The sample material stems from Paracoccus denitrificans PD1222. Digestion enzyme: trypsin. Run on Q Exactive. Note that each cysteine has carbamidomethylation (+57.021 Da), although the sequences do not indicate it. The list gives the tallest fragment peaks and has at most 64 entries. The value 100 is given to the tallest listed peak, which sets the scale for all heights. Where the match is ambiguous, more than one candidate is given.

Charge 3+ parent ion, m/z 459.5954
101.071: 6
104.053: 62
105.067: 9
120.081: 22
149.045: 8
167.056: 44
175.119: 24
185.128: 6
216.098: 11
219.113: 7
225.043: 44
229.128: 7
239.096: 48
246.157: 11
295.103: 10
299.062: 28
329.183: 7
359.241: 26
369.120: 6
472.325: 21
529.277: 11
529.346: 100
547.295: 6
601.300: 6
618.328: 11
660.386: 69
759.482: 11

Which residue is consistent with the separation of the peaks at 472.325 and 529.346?
Delta = 57.021; match: glycine (G) (residue mass 57.021).

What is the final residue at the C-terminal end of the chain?
Arginine, i.e. R.

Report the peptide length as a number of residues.
A total of 13 residues.

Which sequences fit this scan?
SQLAFAVMGLLAR
Match probability: 99%
Also possible: none in contention

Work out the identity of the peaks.
immonium Q = 101.07 | immonium M = 104.05 | immonium F = 120.08 | y1+ = 175.12 | LA internal = 185.13 | b2+ = 216.10 | AF internal = 219.11 | y2-NH3+ = 229.13 | y2+ = 246.16 | b3+ = 329.18 | y3+ = 359.24 | y4+ = 472.33 | b5-H2O+ = 529.28 | y5+ = 529.35 | b6-NH3+ = 601.30 | b6+ = 618.33 | y6+ = 660.39

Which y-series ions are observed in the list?
y1, y2, y3, y4, y5 and y6.